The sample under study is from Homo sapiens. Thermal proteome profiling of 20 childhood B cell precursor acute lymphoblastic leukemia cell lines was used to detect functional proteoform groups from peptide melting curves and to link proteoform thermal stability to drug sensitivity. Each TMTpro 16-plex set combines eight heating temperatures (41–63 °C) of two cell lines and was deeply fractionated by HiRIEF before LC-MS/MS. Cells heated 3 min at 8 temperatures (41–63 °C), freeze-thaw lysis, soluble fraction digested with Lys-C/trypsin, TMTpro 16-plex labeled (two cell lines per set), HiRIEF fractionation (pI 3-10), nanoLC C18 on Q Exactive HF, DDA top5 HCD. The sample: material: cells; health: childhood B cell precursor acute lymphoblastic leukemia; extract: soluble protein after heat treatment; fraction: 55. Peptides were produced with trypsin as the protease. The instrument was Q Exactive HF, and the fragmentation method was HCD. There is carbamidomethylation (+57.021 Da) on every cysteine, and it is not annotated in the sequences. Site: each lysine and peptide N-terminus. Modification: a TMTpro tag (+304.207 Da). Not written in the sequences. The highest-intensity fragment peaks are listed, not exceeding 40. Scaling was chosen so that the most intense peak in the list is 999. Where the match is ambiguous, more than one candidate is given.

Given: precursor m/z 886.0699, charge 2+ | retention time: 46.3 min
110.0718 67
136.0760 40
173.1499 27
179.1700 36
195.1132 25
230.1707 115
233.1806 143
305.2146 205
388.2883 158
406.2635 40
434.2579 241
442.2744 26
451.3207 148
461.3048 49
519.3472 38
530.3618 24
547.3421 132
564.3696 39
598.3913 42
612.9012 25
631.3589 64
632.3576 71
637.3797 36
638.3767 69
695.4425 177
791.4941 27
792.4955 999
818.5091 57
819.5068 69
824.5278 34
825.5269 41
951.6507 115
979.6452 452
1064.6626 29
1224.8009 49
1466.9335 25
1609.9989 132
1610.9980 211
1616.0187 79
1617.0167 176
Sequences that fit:
- EIKPPFK - confident, 99%
Mods: only the fixed ones | Elemental formula: C66[13C]21H142N12[15N]6O19 | Precursor mass error: +1.5 ppm | Share of listed intensity explained: 60% | Bond coverage: 6 of 6 | Residues whose order the peaks leave open: none
Fragment annotation:
110.0718 67 ?
136.0760 40 ?
173.1499 27 ?
179.1700 36 ?
195.1132 25 int. PP
230.1707 115 ?
233.1806 143 ?
305.2146 205 cleaved tag
388.2883 158 ?
406.2635 40 a1
434.2579 241 b1
442.2744 26 ?
451.3207 148 y1
461.3048 49 ?
519.3472 38 a2
530.3618 24 int. KP
547.3421 132 b2
564.3696 39 ?
598.3913 42 y2
612.9012 25 y5++
631.3589 64 ?
632.3576 71 ?
637.3797 36 ?
638.3767 69 ?
695.4425 177 y3
791.4941 27 ?
792.4955 999 y4
818.5091 57 ?
819.5068 69 ?
824.5278 34 ?
825.5269 41 ?
951.6507 115 a3
979.6452 452 b3
1064.6626 29 ?
1224.8009 49 y5
1466.9335 25 ?
1609.9989 132 ?
1610.9980 211 ?
1616.0187 79 ?
1617.0167 176 ?